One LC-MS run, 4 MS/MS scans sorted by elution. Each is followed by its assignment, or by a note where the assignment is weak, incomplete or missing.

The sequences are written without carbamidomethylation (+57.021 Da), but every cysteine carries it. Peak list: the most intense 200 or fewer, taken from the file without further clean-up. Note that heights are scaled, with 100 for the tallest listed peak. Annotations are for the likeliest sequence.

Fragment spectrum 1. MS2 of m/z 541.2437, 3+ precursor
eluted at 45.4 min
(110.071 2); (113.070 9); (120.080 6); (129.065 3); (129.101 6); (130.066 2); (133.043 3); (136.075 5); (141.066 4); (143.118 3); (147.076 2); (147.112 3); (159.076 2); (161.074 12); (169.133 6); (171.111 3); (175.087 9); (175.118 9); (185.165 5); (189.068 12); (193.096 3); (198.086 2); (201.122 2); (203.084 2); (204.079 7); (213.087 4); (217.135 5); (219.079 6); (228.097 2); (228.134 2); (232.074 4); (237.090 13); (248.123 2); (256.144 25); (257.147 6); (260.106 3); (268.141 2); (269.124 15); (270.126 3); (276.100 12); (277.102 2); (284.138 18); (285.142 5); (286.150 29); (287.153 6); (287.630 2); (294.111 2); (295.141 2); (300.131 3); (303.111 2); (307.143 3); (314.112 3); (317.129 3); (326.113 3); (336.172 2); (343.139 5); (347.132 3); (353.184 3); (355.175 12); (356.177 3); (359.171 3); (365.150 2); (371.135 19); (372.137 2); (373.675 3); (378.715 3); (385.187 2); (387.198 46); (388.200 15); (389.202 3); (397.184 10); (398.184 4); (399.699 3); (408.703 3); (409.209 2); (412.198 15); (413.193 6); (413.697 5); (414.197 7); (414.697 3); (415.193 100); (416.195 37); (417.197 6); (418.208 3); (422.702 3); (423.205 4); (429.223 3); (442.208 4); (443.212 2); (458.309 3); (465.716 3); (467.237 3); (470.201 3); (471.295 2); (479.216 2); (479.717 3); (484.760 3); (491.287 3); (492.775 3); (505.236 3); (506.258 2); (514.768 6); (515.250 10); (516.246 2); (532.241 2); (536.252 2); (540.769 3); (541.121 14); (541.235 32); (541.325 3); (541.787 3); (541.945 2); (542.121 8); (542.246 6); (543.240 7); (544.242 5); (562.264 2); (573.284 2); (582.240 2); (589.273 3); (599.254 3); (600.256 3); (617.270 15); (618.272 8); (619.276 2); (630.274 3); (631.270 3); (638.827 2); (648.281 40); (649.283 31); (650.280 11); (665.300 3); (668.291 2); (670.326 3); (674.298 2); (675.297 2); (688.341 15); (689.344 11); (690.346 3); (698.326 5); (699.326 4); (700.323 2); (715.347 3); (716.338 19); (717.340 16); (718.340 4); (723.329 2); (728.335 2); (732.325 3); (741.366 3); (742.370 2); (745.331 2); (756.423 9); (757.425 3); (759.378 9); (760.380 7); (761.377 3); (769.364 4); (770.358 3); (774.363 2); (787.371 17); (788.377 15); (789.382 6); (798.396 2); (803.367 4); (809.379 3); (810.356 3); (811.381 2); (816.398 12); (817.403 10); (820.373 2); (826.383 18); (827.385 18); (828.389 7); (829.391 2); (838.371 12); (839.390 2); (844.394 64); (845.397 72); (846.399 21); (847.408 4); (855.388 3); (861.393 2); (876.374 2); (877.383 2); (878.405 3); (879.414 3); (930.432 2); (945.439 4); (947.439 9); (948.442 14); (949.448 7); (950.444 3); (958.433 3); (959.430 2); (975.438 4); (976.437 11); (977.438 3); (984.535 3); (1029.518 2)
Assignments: nothing assigned
Sequence: none found

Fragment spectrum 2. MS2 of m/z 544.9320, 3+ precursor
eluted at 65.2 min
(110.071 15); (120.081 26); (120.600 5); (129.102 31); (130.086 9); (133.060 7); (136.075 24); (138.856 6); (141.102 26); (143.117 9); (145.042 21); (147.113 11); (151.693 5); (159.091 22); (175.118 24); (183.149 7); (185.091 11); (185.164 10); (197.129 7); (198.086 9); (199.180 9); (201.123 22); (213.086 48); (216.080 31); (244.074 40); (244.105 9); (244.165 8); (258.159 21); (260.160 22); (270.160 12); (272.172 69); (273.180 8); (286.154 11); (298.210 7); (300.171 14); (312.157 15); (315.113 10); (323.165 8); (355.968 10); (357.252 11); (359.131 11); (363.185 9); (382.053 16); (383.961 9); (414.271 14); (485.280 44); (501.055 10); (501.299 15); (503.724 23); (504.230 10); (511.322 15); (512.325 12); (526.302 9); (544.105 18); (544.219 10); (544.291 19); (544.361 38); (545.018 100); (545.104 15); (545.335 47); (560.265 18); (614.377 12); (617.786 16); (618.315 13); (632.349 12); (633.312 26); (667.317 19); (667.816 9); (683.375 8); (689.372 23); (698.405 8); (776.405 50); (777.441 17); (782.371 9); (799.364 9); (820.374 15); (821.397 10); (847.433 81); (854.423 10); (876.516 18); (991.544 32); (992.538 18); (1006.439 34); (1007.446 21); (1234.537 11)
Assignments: 175.12 (y1 +R); 618.32 (y5); 820.37 (y7 +SD); 1006.44 (y9 +GE); 503.72 (y9^2+); 560.27 (y10^2+ +I); 1234.54 (y11 +D); 617.79 (y11^2+); 667.32 (y12^2+ +V); 300.17 (b2 +IW); 272.17 (a2); 159.09 (immonium W); 504.23 (y9^2+ isotope); 667.82 (y12^2+ isotope); 1007.45 (y9 isotope)
Sequence: IWVDIGESDAEKDR, probability 90%
Chemical formula: C70H109N19O26

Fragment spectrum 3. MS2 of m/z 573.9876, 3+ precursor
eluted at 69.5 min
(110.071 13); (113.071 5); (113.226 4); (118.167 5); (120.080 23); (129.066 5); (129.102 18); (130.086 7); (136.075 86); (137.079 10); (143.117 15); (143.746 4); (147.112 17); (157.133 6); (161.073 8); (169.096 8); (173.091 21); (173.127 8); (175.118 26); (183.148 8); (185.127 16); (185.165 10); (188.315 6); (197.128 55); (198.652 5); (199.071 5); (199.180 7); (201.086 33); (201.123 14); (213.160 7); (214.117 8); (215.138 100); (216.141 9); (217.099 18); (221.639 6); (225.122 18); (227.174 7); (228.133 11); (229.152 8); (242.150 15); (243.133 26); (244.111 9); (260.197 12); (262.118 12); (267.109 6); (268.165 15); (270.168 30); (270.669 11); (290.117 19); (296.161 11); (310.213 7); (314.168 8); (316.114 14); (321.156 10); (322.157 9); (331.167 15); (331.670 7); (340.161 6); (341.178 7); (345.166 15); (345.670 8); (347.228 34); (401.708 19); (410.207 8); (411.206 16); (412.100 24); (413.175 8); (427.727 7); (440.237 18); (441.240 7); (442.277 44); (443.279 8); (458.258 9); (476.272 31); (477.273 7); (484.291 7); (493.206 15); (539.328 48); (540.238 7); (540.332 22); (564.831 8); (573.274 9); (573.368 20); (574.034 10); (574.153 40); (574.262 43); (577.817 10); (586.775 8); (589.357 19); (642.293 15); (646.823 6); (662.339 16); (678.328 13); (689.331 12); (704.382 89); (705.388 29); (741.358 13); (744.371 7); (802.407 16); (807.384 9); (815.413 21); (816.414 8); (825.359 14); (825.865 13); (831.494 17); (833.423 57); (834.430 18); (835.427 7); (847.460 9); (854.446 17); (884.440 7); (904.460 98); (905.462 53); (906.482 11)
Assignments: nothing assigned
Sequence: unassigned
A peptide near this m/z would explain some peaks: ELAEDIESLK, 2+, precursor 573.80. Ions: 147.11 (y1); 243.13 (b2); 260.20 (y2); 347.23 (y3); 476.27 (y4); 589.36 (y5); 704.38 (y6); 833.42 (y7); 904.46 (y8)

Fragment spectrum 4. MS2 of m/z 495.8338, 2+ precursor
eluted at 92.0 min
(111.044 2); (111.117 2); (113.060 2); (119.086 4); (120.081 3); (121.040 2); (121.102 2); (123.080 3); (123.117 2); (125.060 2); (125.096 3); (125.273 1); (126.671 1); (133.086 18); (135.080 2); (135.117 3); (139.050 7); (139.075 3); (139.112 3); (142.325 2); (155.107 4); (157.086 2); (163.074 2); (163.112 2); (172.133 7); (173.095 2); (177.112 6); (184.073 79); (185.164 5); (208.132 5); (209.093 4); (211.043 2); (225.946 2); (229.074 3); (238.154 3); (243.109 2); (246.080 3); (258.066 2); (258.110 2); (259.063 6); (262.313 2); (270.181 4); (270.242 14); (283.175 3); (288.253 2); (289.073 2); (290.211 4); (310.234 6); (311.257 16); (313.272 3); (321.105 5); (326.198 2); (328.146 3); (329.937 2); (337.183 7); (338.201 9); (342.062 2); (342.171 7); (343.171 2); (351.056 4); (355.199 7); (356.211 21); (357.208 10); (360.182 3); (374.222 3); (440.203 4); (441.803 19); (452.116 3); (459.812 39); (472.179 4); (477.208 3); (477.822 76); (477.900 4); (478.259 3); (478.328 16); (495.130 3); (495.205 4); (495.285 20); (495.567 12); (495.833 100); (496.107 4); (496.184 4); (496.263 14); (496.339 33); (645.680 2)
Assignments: nothing assigned
Sequence: no reliable match

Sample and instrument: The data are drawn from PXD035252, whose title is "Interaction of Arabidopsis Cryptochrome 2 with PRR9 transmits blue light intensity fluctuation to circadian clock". The origin of the sample is Arabidopsis thaliana. Experimental condition: genotype: PRR9:PRR9-GFP transgenic; material: seedlings; treatment: blue light 40 µmol m-2 s-1; time: 5 h blue light from ZT0 (ZT5); medium: MS medium with 3% sucrose; extract: GFP-Trap immunoprecipitation of PRR9-GFP, on-bead trypsin digest. The enzyme used for digestion was trypsin. Data were collected with HCD fragmentation on Orbitrap Fusion Lumos.